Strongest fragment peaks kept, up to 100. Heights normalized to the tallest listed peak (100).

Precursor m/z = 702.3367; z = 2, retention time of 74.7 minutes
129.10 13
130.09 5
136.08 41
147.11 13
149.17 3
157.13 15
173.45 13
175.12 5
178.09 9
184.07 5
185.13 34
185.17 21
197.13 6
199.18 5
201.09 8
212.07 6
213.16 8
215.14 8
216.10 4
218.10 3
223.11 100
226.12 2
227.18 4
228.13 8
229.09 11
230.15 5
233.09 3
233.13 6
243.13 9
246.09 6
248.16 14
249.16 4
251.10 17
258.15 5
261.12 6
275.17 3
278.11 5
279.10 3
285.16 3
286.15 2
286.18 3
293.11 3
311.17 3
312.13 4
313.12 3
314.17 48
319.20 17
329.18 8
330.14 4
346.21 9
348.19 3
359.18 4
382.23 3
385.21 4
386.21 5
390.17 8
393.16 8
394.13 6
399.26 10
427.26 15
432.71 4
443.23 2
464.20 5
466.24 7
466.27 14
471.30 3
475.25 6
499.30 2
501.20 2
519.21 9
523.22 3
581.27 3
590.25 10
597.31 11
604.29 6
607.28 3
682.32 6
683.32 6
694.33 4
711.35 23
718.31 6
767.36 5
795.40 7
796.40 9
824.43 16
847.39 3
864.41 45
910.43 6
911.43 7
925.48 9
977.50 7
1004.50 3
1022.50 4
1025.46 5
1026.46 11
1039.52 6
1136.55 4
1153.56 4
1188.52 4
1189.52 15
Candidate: SYNNTINMFATK (high, 99%)
Calculated mass: 1402.6551 Da
Error: +2.7 ppm
Cleavages seen: 10 of 11
Source protein: Tryptophan--tRNA ligase (trpS, Q8RGA3)
Taxon: Fusobacterium nucleatum
Measured neutral mass: 1402.659 Da
Order taken from the database: S1-Y2
Matched peaks:
  147.11 y1
  248.16 y2
  319.20 y3
  466.27 y4
  597.31 y5
  711.35 y6
  824.43 y7
  925.48 y8
  1039.52 y9
  1153.56 y10
  251.10 b2
  129.10 y1-18
  130.09 y1-17
  230.15 y2-18
  694.33 y6-17
  1022.50 y9-17
  1136.55 y10-17
  233.09 b2-18
  223.11 a2
  311.17 NTI-18 internal
  312.13 NNT-18 internal
  329.18 NTI internal
  330.14 NNT internal
  359.18 INM internal
  393.16 NMF internal
  443.23 NNTI internal
  464.20 NMFA internal
  136.08 immonium Y
Probably co-isolated: VLYDDLTDYQR, 2+, precursor 700.84. Ions: y1 175.12, b2 213.16, y3 466.24, y4 581.27, y5 682.32, y6 795.40, y7 910.43, y8 1025.46, y9 1188.52

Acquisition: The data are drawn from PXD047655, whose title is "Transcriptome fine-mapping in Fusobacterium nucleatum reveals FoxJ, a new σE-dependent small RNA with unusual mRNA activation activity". The sample derives from Fusobacterium nucleatum subsp. nucleatum ATCC 23726. Experimental condition: strain: ATCC 23726; material: cells; genome: NZ_CP028109.1. Enzymatic digestion was performed using trypsin. Fragmentation: HCD; instrument: Orbitrap Fusion.